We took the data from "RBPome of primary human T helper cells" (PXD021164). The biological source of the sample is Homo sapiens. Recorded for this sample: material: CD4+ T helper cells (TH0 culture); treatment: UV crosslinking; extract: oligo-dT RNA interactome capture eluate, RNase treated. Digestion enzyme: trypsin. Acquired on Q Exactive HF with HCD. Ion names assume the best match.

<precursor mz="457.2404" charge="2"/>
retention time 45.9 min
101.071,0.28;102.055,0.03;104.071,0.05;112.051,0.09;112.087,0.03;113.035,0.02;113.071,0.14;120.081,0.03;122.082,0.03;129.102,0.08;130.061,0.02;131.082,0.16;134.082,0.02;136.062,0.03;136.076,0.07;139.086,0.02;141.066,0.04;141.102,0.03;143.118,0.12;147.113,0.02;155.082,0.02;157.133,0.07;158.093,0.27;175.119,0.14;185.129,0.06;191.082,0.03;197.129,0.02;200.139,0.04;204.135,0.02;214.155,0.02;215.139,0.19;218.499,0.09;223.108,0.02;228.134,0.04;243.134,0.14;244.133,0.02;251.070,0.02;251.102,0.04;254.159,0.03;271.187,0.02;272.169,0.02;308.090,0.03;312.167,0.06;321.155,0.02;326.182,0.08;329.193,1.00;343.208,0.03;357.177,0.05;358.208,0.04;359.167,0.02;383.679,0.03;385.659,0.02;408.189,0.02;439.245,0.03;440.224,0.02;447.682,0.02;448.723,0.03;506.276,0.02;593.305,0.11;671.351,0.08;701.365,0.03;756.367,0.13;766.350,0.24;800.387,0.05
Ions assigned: nothing assigned
Candidate sequences: not identified